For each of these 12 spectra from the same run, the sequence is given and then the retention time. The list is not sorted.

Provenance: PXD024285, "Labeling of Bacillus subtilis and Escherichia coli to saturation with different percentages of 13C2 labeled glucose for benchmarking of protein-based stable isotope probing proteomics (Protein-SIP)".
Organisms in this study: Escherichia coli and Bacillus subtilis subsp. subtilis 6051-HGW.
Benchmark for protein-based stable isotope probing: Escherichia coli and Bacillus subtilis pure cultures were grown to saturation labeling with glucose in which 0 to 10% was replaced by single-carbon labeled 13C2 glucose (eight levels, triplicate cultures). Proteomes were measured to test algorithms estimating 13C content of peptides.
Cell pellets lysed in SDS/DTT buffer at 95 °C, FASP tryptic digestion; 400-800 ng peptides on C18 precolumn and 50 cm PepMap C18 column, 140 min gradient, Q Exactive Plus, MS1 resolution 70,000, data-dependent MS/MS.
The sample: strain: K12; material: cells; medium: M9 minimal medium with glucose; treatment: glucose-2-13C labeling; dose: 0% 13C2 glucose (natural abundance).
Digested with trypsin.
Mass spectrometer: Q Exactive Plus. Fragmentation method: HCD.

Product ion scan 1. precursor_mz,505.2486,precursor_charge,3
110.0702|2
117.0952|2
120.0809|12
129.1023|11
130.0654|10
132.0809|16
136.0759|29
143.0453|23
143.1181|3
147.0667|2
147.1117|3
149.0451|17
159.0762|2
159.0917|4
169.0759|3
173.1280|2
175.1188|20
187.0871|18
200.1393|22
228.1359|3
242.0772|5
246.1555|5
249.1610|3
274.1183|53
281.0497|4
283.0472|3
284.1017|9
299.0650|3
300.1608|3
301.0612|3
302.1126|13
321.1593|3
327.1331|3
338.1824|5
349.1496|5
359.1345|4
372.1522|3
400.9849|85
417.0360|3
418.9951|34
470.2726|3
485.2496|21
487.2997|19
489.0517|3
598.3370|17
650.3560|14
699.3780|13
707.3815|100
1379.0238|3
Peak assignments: Y immonium 136.08, a2 200.14, y3 485.25, y1 175.12, y4 598.34, y5 699.38, F immonium 120.08, y2 338.18, y2-NH3 321.16, b2 228.14
Peptide matches:
#1 NIQDTNETLFYR, probability 99%
Eluted at 79.5 min

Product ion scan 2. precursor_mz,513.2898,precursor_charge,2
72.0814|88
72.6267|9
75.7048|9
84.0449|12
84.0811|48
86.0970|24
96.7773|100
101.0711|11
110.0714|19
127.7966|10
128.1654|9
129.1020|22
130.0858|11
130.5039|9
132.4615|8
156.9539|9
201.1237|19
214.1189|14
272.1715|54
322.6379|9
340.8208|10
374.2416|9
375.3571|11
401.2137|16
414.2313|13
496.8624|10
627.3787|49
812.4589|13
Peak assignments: V immonium 72.08, y2 272.17, y5 627.38, L/I immonium 86.10, y3 401.21, b2 214.12, y7 812.46, E-H2O immonium 84.04, Q immonium 101.07
Peptide matches:
#1 VNGQLIEPR, probability 99%
Eluted at 58.3 min

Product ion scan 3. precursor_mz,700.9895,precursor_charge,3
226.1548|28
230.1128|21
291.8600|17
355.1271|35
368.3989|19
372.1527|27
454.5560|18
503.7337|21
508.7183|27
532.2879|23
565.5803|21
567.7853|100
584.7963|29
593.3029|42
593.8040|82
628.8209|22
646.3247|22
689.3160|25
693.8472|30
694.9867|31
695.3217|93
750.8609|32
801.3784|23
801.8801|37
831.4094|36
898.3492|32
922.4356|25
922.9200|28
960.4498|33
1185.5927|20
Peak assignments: p-NH3+++ 695.32, y11++ 593.30, y15++ 13C 801.88, y8 831.41, b3-NH3 355.13, y9 960.45, b8-H2O 898.35, y14++ 750.86, p-H2O+++ 694.99, y11-NH3++ 584.80, internal-PK 226.15, b3 372.15, y17++ 922.44, y15++ 801.38, y5 532.29, y12++ 628.82, y6 646.32, a2 230.11, y11 1185.59
Peptide matches:
#1 QENQTDEAPKENANSAQAR, probability 99%
Eluted at 36.9 min

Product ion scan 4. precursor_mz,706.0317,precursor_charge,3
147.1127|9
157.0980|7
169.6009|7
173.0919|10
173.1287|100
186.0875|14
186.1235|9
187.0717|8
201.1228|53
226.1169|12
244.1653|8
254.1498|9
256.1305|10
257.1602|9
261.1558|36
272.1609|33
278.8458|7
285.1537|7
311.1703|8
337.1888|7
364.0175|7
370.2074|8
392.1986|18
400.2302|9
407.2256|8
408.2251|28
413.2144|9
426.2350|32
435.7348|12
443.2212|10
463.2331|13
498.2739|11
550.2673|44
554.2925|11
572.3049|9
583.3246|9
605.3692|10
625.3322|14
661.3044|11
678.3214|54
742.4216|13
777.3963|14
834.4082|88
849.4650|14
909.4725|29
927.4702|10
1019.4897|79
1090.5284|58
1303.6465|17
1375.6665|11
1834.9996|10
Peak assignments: a2 173.13, y8 834.41, y10 1019.49, y11 1090.53, y6 678.32, b2 201.12, y5 550.27, y2 261.16, b3 272.16, b5-H2O 426.24, b12-H2O 909.47, y3 392.20, y14 1303.65, y7 777.40, internal-GQ 186.09, b8-H2O 625.33, y4 463.23, b9 742.42, y6-NH3 661.30, b7-H2O 554.29, internal-AT 173.09, y1 147.11, b3-H2O 254.15, b7 572.30, internal-QGVQ 413.21, a3 244.17, internal-QGV 285.15, internal-GV 157.10
Peptide matches:
#1 SLATAAGAVAGGVAGQGVQSAMNK, probability 99%
Eluted at 92.4 min

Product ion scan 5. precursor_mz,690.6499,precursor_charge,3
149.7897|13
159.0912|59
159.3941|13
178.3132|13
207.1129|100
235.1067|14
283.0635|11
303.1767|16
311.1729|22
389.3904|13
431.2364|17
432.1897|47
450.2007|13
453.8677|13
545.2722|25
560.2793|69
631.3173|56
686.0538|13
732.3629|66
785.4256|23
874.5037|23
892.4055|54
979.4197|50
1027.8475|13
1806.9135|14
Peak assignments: a2 207.11, y4 560.28, y6 732.36, W immonium 159.09, y5 631.32, y7 892.41, y8 979.42, b4-H2O 432.19, b5-H2O 545.27, y3 431.24, y2 303.18, b2 235.11, b4 450.20
Peptide matches:
#1 SFNTIIDWNSC[Carbamidomethyl]TAEQQR, probability 99%
Eluted at 93.4 min

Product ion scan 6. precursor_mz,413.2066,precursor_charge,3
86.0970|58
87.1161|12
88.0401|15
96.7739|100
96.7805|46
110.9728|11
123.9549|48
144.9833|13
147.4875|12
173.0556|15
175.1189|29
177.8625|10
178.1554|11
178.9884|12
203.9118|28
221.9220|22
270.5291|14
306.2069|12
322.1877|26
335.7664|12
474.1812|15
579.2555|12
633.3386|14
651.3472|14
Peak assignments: L/I immonium 86.10, y1 175.12, y2 322.19, b2 173.06, b5 474.18, a1 88.04, y5 651.35, y5-H2O 633.34
Peptide matches:
#1 DGSVDIDTLFR, probability 99%
Eluted at 102.2 min

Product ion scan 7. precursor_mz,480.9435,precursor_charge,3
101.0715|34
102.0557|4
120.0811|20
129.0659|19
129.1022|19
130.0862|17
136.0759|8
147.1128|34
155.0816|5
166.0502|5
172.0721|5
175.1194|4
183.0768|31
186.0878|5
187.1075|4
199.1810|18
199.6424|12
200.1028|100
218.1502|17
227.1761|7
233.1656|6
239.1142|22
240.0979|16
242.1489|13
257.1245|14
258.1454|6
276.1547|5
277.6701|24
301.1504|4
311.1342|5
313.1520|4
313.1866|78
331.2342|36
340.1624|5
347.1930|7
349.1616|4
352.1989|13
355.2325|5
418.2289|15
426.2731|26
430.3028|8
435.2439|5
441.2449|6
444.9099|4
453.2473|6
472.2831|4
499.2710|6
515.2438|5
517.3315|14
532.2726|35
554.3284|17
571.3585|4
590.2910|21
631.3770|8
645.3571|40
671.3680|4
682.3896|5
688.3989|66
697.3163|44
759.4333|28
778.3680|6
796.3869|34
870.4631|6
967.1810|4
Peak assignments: b2 200.10, b3 313.19, y7 688.40, y3 331.23, Q immonium 101.07, y1 147.11, b2-NH3 183.08, y8 759.43, b4 426.27, y1-H2O 129.10, internal-AG 129.07, internal-II-CO 199.18, y2 218.15, b5 554.33, y1-NH3 130.09, internal-QQ 257.12, y5 517.33, internal-QI 242.15, y4 430.30, y6 631.38, internal-II 227.18, internal-IQQA 441.24, y9-NH3 870.46, y10-H2O++ 499.27, internal-QII 355.23, internal-GN 172.07, b6 682.39, y9-H2O++ 435.24, internal-NSV 301.15, y7-NH3 671.37, internal-SV 187.11
Peptide matches:
#1 AQIIQQAGNSVLAK, probability 99%
Likely also present: THLTEDVINAAEK, charge 3, m/z 480.92; its peaks: b2 239.11, y2 276.15, y3 347.19, b3 352.20, y4 418.23, b4 453.25, y5 532.27, y6 645.36, b6 697.32, b7 796.39
Eluted at 71.2 min

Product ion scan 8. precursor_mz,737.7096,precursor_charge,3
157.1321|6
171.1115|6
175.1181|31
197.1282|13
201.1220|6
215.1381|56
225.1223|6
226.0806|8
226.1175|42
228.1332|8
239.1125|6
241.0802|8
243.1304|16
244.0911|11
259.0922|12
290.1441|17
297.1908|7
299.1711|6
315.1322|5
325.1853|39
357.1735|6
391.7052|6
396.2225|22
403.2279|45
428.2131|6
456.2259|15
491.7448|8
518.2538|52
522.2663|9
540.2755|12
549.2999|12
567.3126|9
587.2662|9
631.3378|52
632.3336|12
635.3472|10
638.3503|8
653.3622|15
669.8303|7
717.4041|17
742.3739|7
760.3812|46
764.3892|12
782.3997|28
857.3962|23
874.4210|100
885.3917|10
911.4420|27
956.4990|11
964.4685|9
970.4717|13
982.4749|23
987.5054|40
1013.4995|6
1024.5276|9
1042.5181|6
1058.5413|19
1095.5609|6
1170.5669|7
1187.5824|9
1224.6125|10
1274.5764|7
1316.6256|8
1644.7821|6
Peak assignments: y7 874.42, a2 215.14, y5 631.34, y4 518.25, y6 760.38, y3 403.23, internal-PQ 226.12, y8 987.51, internal-PQV 325.19, y1 175.12, b8 782.40, y7-NH3 857.40, internal-PQVA 396.22, y9 1058.54, y2 290.14, b2 243.13, y8-NH3 970.47, internal-EE 259.09, b5-H2O 549.30, b8-H2O 764.39, internal-PQVAGS 540.28, internal-NE 244.09, b12 1224.61, b10 1024.53, y10 1187.58, b5 567.31, b6 638.35, internal-NE-H2O 226.08, internal-QV 228.13, y11 1316.63, internal-EE-H2O 241.08, y10-NH3 1170.57, y6-H2O 742.37, internal-VA 171.11, internal-LNE 357.17, internal-SL 201.12, b2-H2O 225.12, internal-EALN 428.21, internal-QVA 299.17
Peptide matches:
#1 EIPQVAGSLEEALNELDLDR, probability 99%
Eluted at 124.3 min

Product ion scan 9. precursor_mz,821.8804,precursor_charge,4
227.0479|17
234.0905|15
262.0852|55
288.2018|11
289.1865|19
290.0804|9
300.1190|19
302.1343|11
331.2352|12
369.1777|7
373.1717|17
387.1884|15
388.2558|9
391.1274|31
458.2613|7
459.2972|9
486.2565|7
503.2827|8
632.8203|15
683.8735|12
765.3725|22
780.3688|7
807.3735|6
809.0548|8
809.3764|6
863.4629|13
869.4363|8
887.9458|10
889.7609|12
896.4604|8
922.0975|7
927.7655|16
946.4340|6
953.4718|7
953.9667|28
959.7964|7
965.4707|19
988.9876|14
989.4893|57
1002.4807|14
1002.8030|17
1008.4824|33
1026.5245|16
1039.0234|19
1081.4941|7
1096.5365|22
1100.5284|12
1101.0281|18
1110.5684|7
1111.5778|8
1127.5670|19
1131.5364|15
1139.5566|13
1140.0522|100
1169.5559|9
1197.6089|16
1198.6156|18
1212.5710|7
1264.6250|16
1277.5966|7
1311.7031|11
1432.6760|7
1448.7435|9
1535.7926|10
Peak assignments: b2 262.09, y27+++ 1008.48, b3 391.13, y10 1127.57, y26+++ 965.47, y20++ 13C 1101.03, y25+++ 927.77, y9 1026.52, y11 1264.63, y11++ 632.82, a2 234.09, y8 863.46, y20++ 1100.53, y3 331.24, y14 1535.79, y13 1448.74, y5 503.28, y16++ 869.44, y10-NH3 13C 1111.58, y5-NH3 486.26, y22++ 1212.57, y10-NH3 1110.57
Peptide matches:
#1 TC[Carbamidomethyl]EIDLESHGEFETTSALHTYFNVGDIAK, probability 99%
Likely also present: AISDVADQQSHLSFDEFLAVAAK, charge 3, m/z 821.41; its peaks: y3 289.19, b4 387.19, y4 388.26, y11 1197.61
Eluted at 122.2 min

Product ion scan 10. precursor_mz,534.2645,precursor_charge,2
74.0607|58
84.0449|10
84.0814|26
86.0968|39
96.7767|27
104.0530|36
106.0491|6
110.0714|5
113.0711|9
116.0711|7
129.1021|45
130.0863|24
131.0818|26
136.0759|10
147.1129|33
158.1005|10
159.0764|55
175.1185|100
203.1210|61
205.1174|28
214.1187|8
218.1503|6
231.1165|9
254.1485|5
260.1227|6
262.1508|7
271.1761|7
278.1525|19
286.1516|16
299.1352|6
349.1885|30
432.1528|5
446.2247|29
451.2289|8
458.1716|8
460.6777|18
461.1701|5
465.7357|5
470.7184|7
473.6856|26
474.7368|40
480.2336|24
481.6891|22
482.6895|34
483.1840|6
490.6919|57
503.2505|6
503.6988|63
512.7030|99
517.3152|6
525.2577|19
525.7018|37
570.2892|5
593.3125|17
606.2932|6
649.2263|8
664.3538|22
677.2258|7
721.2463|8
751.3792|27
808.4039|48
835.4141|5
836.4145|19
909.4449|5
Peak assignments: a1 74.06, b2 159.08, y8 808.40, y1-H2O 129.10, y10-H2O++ 474.74, L/I immonium 86.10, M immonium 104.05, y1 147.11, y3 349.19, y9-H2O++ 446.22, y7 751.38, a2 131.08, K-NH3 immonium 84.08, y4 480.23, y1-NH3 130.09, y6 664.35, p-H2O++ 525.26, y2 278.15, y5 593.31, b3 260.12, b4-H2O 299.14, y9 909.44, b7-H2O 570.29
Peptide matches:
#1 TGTGSALMAMK, probability 99%
Eluted at 65.1 min

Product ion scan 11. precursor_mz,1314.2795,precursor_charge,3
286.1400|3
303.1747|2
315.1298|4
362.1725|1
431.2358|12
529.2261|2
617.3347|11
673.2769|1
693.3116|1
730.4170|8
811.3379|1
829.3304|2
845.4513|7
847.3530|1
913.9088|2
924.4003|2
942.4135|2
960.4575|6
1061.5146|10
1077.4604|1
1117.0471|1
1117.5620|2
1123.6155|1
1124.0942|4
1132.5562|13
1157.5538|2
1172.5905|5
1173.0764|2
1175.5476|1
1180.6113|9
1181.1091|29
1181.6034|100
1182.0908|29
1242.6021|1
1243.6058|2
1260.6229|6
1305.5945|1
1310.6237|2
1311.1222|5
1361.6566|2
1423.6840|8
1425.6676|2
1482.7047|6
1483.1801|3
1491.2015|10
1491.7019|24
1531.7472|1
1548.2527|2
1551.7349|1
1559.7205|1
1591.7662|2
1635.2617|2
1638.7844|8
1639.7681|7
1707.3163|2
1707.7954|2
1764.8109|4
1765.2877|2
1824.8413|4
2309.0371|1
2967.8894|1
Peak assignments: b27++ 13C 1491.70, y12 1132.56, y5 431.24, y7 617.33, y11 1061.51, b27++ 1491.20, y16 1638.78, y14 1423.68, y8 730.42, y9 845.45, y13 1260.62, y27-NH3++ 1482.70, y10 960.46, y24++ 13C 1311.12, internal-AQD 315.13, y17 1824.84, b3 286.14, b10-H2O 942.41, b5 529.23, y13-NH3 1243.61, y24++ 1310.62, y3 303.17, b9-H2O 829.33, y15 1551.73, y13-H2O 1242.60, b9 847.35, b7 673.28, internal-PYT 362.17
Peptide matches:
#1 DVAQDGSSSLPYTPEHAFTLWSQYQATDDISVGAGAR, probability 99%
Eluted at 121.3 min

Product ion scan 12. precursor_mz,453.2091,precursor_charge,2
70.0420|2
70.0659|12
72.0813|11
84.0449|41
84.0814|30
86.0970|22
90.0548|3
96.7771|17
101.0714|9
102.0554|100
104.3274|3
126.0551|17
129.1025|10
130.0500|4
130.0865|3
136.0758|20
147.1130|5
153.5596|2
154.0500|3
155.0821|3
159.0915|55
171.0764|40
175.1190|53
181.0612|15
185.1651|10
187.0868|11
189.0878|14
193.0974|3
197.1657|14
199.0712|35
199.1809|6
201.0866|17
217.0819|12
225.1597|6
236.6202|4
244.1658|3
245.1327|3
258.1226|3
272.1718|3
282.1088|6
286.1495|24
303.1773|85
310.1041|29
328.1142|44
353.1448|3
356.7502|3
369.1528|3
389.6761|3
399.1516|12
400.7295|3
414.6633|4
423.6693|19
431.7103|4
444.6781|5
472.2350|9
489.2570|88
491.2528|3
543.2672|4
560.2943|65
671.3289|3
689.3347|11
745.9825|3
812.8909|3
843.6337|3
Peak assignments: a1 102.06, y3 489.26, y2 303.18, y4 560.29, W immonium 159.09, y1 175.12, b3-H2O 328.11, E-H2O immonium 84.04, b2-H2O 199.07, y2-NH3 286.15, internal-EA 201.09, a2 189.09, b2 217.08, b4-H2O 399.15, y5 689.33, y3-NH3 472.24, Q immonium 101.07, y4-NH3 543.27, y5-H2O 671.33, internal-AW 258.12
Peptide matches:
#1 ESEAWQR, probability 99%
Eluted at 45.8 min